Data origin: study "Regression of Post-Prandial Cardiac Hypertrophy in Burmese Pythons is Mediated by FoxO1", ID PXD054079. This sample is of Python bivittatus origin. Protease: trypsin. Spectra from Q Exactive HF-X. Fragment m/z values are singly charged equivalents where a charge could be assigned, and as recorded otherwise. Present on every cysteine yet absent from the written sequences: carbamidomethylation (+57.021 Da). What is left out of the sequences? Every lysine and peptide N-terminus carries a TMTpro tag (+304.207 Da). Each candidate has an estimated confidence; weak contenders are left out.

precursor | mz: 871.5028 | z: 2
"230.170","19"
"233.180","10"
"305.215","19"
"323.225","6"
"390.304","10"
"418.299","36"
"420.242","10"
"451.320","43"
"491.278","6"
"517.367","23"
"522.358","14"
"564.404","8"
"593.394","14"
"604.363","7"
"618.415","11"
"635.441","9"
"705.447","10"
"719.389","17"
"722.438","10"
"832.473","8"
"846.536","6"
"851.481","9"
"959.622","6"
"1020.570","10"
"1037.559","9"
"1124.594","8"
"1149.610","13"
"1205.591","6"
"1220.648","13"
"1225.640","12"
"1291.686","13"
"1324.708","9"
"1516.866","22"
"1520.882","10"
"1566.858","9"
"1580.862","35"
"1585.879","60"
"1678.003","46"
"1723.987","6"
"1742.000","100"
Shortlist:
1) LVTSWEEAAK [99%]
Formula: C67[13C]14H130N14[15N]4O23; Precursor error: +0.2 ppm; Matched intensity: 56%; Bond coverage: 9 of 9; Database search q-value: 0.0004; Protein match: Epimerase family protein SDR39U1 (SDR39U1, A0A9F2R8B3); Residues: 135-144; Species: Python bivittatus
What each peak is:
m/z 1742.000: precursor
m/z 451.320: y1
m/z 418.299: b1
m/z 517.367: b2
m/z 305.215: intact tag
m/z 522.358: y2
m/z 593.394: y3
m/z 1291.686: b9
m/z 1220.648: b8
m/z 1149.610: b7
m/z 1225.640: y8
m/z 618.415: b3
m/z 1020.570: b6
m/z 390.304: a1
m/z 722.438: y4
m/z 705.447: b4
m/z 851.481: y5
m/z 1037.559: y6
m/z 1324.708: y9
m/z 1124.594: y7